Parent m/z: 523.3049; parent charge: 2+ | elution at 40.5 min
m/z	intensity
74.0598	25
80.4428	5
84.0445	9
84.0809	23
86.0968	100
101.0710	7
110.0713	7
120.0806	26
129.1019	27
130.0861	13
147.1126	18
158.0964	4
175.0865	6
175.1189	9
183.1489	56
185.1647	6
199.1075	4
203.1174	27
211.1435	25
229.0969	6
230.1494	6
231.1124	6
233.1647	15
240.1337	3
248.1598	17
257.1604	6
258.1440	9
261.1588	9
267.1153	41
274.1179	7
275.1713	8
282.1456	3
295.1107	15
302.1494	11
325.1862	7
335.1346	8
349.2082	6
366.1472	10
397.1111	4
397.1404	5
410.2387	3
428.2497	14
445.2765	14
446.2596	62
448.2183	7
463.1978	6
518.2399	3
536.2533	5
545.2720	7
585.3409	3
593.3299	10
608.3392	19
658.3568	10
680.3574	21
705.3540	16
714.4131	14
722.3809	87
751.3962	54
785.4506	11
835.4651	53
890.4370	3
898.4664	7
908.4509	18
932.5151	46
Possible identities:
1) IPINYGIQK, probability 0.99
Formula: C49H80N12O13
Cleavages seen: 8 of 8
Source protein: CDGSH iron-sulfur domain-containing protein 2 homologue (Q15ES6)
Protein positions: 66-74
Organism: Schistosoma mansoni
Residues the ladder does not order: none
Ion assignments:
74.0598	25	?
80.4428	5	?
84.0445	9	Q-NH3 immonium
84.0809	23	K-NH3 immonium
86.0968	100	L/I immonium
101.0710	7	Q immonium
110.0713	7	?
120.0806	26	?
129.1019	27	y1-H2O
130.0861	13	y1-NH3
147.1126	18	y1
158.0964	4	?
175.0865	6	?
175.1189	9	?
183.1489	56	a2
185.1647	6	?
199.1075	4	?
203.1174	27	?
211.1435	25	b2
229.0969	6	?
230.1494	6	?
231.1124	6	?
233.1647	15	?
240.1337	3	?
248.1598	17	?
257.1604	6	y2-H2O
258.1440	9	y2-NH3
261.1588	9	?
267.1153	41	?
274.1179	7	?
275.1713	8	y2
282.1456	3	?
295.1107	15	?
302.1494	11	?
325.1862	7	int PIN
335.1346	8	int NYG
349.2082	6	?
366.1472	10	?
397.1111	4	?
397.1404	5	?
410.2387	3	?
428.2497	14	y4-NH3
445.2765	14	y4
446.2596	62	?
448.2183	7	int INYG
463.1978	6	?
518.2399	3	?
536.2533	5	?
545.2720	7	int PINYG
585.3409	3	?
593.3299	10	?
608.3392	19	y5
658.3568	10	b6
680.3574	21	?
705.3540	16	y6-NH3
714.4131	14	?
722.3809	87	y6
751.3962	54	?
785.4506	11	?
835.4651	53	y7
890.4370	3	?
898.4664	7	?
908.4509	18	?
932.5151	46	y8

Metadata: Biological source: Schistosoma mansoni. Conditions of this sample: material: esophageal fragment of adult worm; time: adult, 45 days after mouse infection. Proteins were subjected to digestion with trypsin. The mass spectrometer was Q Exactive HF.